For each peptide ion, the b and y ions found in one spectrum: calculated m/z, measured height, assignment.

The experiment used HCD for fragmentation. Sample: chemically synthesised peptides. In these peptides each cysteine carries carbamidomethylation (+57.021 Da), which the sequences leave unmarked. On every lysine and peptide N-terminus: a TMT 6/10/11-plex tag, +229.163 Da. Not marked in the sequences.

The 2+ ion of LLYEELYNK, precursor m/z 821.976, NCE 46
```text
(343.254, 100) "b1"
(376.276, 21) "y1"
(456.338, 55) "b2"
(490.319, 16) "y2"
(619.402, 24) "b3"
(653.382, 12) "y3"
(748.444, 31) "b4"
(766.466, 4) "y4"
(877.487, 25) "b5"
(895.509, 2) "y5"
(990.571, 4) "b6"
```

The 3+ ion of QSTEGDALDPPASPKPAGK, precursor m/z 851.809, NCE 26
```text
(358.229, 1) "b1"
(528.352, 5) "y6 2+"
(571.869, 3) "y7 2+"
(601.387, 3) "y4"
(655.913, 2) "y9 2+"
(675.351, 2) "b4"
(704.440, 100) "y10 2+"
(761.953, 1) "y11 2+"
(847.399, 4) "b6"
(854.014, 2) "y13 2+"
(918.437, 2) "b7"
(977.020, 3) "b15 2+"
(1031.521, 2) "b8"
(1055.698, 2) "y6"
(1146.548, 43) "b9"
```

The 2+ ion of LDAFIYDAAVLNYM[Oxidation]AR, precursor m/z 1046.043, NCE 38
```text
(175.119, 21) "y1"
(246.156, 10) "y2"
(343.254, 27) "b1"
(393.191, 1) "y3"
(458.281, 100) "b2"
(529.318, 43) "b3"
(556.255, 1) "y4"
(670.298, 1) "y5"
(676.387, 63) "b4"
(789.471, 39) "b5"
(952.534, 10) "b6"
(1024.524, 3) "y9"
(1067.561, 27) "b7"
(1138.598, 13) "b8"
(1209.635, 17) "b9"
(1302.615, 2) "y11"
(1308.704, 9) "b10"
(1421.788, 3) "b11"
```

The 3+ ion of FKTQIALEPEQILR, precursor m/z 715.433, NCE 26
```text
(175.119, 20) "y1"
(288.203, 3) "y2"
(367.752, 7) "b2 2+"
(377.239, 4) "b1"
(378.224, 9) "y6 2+"
(401.287, 2) "y3"
(418.276, 9) "b3 2+"
(482.305, 46) "b4 2+"
(529.346, 16) "y4"
(538.847, 60) "b5 2+"
(574.366, 68) "b6 2+"
(630.908, 44) "b7 2+"
(658.388, 1) "y5"
(695.429, 100) "b8 2+"
(743.955, 1) "b9 2+"
(755.441, 44) "y6"
(808.477, 13) "b10 2+"
(872.506, 10) "b11 2+"
(884.484, 13) "y7"
(985.590, 6) "b13 2+"
(997.568, 10) "y8"
(1068.605, 13) "y9"
(1181.689, 6) "y10"
(1309.747, 1) "y11"
(1410.795, 1) "y12"
```

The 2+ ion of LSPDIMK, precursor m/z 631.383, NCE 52
```text
(343.254, 100) "b1"
(376.276, 54) "y1"
(430.286, 40) "b2"
(507.316, 32) "y2"
(620.400, 12) "y3"
(642.366, 50) "b4"
(735.427, 3) "y4"
(755.450, 1) "b5"
(832.480, 4) "y5"
```

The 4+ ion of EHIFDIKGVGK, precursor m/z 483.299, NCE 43
```text
(248.639, 15) "b2 2+"
(305.182, 5) "b3 2+"
(359.213, 51) "b1"
(376.276, 5) "y1"
(378.716, 1) "b4 2+"
(433.297, 30) "y2"
(436.229, 9) "b5 2+"
(473.826, 21) "y5 2+"
(496.272, 100) "b2"
(530.368, 19) "y6 2+"
(532.366, 5) "y3"
(587.882, 16) "y7 2+"
(589.387, 18) "y4"
(609.356, 9) "b3"
(661.416, 12) "y8 2+"
(871.451, 4) "b5"
```

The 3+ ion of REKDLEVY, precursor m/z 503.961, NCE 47
```text
(182.081, 60) "y1"
(193.639, 9) "b1 2+"
(258.161, 11) "b2 2+"
(281.150, 9) "y2"
(386.271, 11) "b1"
(436.790, 11) "b3 2+"
(494.303, 100) "b4 2+"
(498.284, 14) "y6 2+"
(515.314, 23) "b2"
(550.845, 14) "b5 2+"
(615.366, 14) "b6 2+"
(987.599, 3) "b4"
```

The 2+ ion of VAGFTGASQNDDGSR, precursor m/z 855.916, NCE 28
```text
(175.119, 9) "y1"
(262.151, 1) "y2"
(319.172, 100) "y3"
(329.239, 47) "b1"
(400.276, 27) "b2"
(434.199, 45) "y4"
(457.297, 12) "b3"
(549.226, 2) "y5"
(604.366, 16) "b4"
(663.269, 3) "y6"
(705.413, 13) "b5"
(762.435, 5) "b6"
(791.328, 2) "y7"
(833.472, 14) "b7"
(878.360, 8) "y8"
(920.504, 5) "b8"
(949.397, 4) "y9"
(1006.418, 9) "y10"
(1048.562, 4) "b9"
(1107.466, 7) "y11"
(1162.605, 2) "b10"
(1254.535, 3) "y12"
(1277.632, 10) "b11"
(1311.556, 9) "y13"
(1382.593, 13) "y14"
(1392.659, 15) "b12"
```

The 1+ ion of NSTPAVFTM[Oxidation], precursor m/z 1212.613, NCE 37
```text
(166.053, 6) "y1"
(267.101, 8) "y2"
(344.213, 43) "b1"
(414.169, 2) "y3"
(431.245, 64) "b2"
(532.293, 100) "b3"
(629.346, 3) "b4"
(700.383, 92) "b5"
(799.451, 44) "b6"
(946.520, 17) "b7"
(1047.567, 5) "b8"
```